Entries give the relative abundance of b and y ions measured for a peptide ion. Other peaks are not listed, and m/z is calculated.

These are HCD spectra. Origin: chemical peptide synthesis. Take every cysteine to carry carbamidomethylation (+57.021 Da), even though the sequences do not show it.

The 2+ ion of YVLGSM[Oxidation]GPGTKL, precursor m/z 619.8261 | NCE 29
• 263.139 1.000 = b2
• 976.513 0.855 = y10
• 863.429 0.569 = y9
• 488.760 0.494 = y10²⁺
• 572.340 0.136 = y6
• 806.408 0.106 = y8
• 515.319 0.092 = y5
• 260.197 0.091 = y2
• 376.223 0.075 = b3
• 719.376 0.051 = y7
• 1075.582 0.048 = y11
• 538.294 0.037 = y11²⁺
• 403.707 0.032 = y8²⁺
• 432.218 0.030 = y9²⁺
• 433.245 0.019 = b4
• 361.245 0.017 = y3
• 132.102 0.015 = y1
• 418.266 0.014 = y4
• 979.455 0.013 = b10
• 724.333 0.007 = b7
• 667.312 0.007 = b6
• 520.277 0.006 = b5
• 360.191 0.004 = y7²⁺
• 878.408 0.004 = b9
• 821.386 0.002 = b8

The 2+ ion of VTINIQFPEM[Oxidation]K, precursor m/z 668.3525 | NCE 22
• 520.244 1.000 = y4
• 667.312 0.593 = y5
• 795.371 0.588 = y6
• 568.294 0.487 = y9²⁺
• 1022.498 0.404 = y8
• 201.123 0.280 = b2
• 541.334 0.261 = b5
• 428.250 0.230 = b4
• 908.455 0.222 = y7
• 1135.582 0.189 = y9
• 816.461 0.185 = b7
• 669.393 0.168 = b6
• 618.818 0.145 = y10²⁺
• 147.113 0.079 = y1
• 294.148 0.071 = y2
• 511.752 0.048 = y8²⁺
• 423.191 0.038 = y3
• 1236.629 0.028 = y10
• 1189.592 0.027 = b10
• 314.207 0.026 = b3
• 454.731 0.015 = y7²⁺
• 1042.557 0.015 = b9
• 913.514 0.010 = b8
• 398.189 0.002 = y6²⁺

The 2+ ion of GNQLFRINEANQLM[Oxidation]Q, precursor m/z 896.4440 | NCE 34
• 294.112 1.000 = y2
• 1072.553 0.710 = b9
• 1257.633 0.676 = b11
• 1385.692 0.662 = b12
• 1143.591 0.529 = b10
• 716.384 0.476 = b6
• 300.130 0.419 = b3
• 943.511 0.394 = b8
• 1498.776 0.385 = b13
• 693.350 0.363 = b12²⁺
• 147.076 0.339 = y1
• 829.468 0.255 = b7
• 407.196 0.212 = y3
• 572.299 0.124 = b10²⁺
• 413.214 0.123 = b4
• 749.892 0.100 = b13²⁺
• 172.072 0.097 = b2
• 629.320 0.084 = b11²⁺
• 536.780 0.068 = b9²⁺
• 1232.605 0.061 = y10
• 535.254 0.043 = y4
• 1379.674 0.041 = y11
• 560.283 0.037 = b5

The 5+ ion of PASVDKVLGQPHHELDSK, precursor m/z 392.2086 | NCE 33
• 234.145 1.000 = y2
• 147.113 0.365 = y1
• 169.097 0.357 = b2
• 728.357 0.316 = y6
• 256.129 0.261 = b3
• 470.225 0.260 = b5
• 481.738 0.225 = y8²⁺
• 349.172 0.221 = y3
• 433.212 0.177 = y7²⁺
• 574.278 0.164 = y10²⁺
• 598.320 0.133 = b6
• 962.469 0.128 = y8
• 462.256 0.116 = y4
• 355.198 0.106 = b4
• 591.298 0.093 = y5
• 630.820 0.078 = y11²⁺
• 405.740 0.064 = b8²⁺
• 615.336 0.054 = b12²⁺
• 865.416 0.049 = y7
• 697.388 0.048 = b7
• 680.354 0.047 = y12²⁺
• 364.682 0.046 = y6²⁺
• 321.495 0.044 = y8³⁺
• 995.552 0.028 = b10
• 496.604 0.022 = y13³⁺

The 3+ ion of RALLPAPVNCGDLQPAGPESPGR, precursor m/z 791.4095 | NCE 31
• 867.432 1.000 = y9
• 622.404 0.368 = b6
• 454.314 0.273 = b4
• 434.220 0.215 = y9²⁺
• 699.342 0.195 = y7
• 1264.647 0.152 = b12
• 818.525 0.129 = b8
• 642.321 0.105 = y6
• 416.225 0.098 = y4
• 1505.789 0.098 = b14
• 770.379 0.098 = y8
• 329.193 0.091 = y3
• 995.490 0.085 = y10
• 932.568 0.082 = b9
• 1377.731 0.047 = b13
• 341.230 0.040 = b3
• 632.827 0.039 = b12²⁺
• 1108.560 0.037 = y22²⁺
• 1108.575 0.037 = y11
• 546.803 0.030 = b10²⁺
• 753.398 0.026 = b14²⁺
• 689.369 0.024 = b13²⁺
• 321.664 0.023 = y6²⁺
• 551.366 0.018 = b5
• 360.232 0.017 = b7²⁺
• 1092.598 0.017 = b10
• 1280.623 0.016 = y13
• 1149.620 0.015 = b11
• 1554.697 0.015 = y15
• 545.268 0.015 = y5
• 350.175 0.013 = y7²⁺
• 175.119 0.013 = y1
• 1440.654 0.010 = y14
• 801.925 0.010 = b15²⁺
• 1223.601 0.009 = y12
• 385.693 0.008 = y8²⁺
• 875.912 0.007 = y17²⁺
• 575.313 0.007 = b11²⁺
• 311.705 0.007 = b6²⁺
• 719.456 0.007 = b7
• 911.431 0.006 = y18²⁺
• 640.815 0.006 = y13²⁺
• 498.249 0.006 = y10²⁺
• 1730.901 0.006 = b17
• 228.146 0.005 = b2
• 466.787 0.004 = b9²⁺